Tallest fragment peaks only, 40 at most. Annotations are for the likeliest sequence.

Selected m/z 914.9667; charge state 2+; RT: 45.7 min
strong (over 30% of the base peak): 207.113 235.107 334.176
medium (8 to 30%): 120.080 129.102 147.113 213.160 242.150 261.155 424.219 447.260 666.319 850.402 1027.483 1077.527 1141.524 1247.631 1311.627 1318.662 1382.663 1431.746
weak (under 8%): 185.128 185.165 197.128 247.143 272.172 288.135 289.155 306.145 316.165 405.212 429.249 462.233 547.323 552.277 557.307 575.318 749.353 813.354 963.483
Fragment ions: 235.107 b(2)+, 334.176 b(3)+, 207.113 a(2)+, 1141.524 y(9)+, 1247.631 y(11)-CH4SO+, 1311.627 y(11)+, 129.102 y(1)-H2O+, 1077.527 y(9)-CH4SO+, 850.402 y(7)-CH4SO+, 1382.663 y(12)+, 666.319 y(5)+, 261.155 y(2)+, 424.219 y(3)+, 447.260 b(4)+, 120.080 immonium F, 147.113 y(1)+, 213.160 internal VL, 1027.483 y(8)+, 242.150 internal LAG, 963.483 y(8)-CH4SO+, 185.165 internal VL-CO, 575.318 b(6)+, 316.165 b(3)-H2O+, 557.307 b(6)-H2O+, 813.354 y(6)+, 749.353 y(6)-CH4SO+, 552.277 y(4)+, 547.323 a(6)+, 185.128 internal LA, 429.249 b(4)-H2O+, 247.143 internal FV
Ranking:
1) SFVLAGINITM(+15.99)NQYNK (confident, 99%)
Modified residues: oxidation on M11
Molecular formula: C81H129N21O25S
Calculated monoisotopic mass: 1827.9189 Da
Precursor mass error: -0.0 ppm
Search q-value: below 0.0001
Protein match: Peptidyl-tRNA hydrolase (pth, A0A0H5B5N4)
Organism: Prevotella intermedia
Precursor neutral mass: 1827.919 Da

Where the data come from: Organism of origin: Prevotella intermedia ATCC 25611 = DSM 20706. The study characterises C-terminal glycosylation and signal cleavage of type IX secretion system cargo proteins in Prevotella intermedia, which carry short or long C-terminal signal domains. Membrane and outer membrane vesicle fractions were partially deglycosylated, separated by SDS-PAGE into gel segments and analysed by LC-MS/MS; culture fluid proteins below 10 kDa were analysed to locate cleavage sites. Proteolysis was carried out with trypsin. The instrument in this experiment was Orbitrap Fusion Lumos.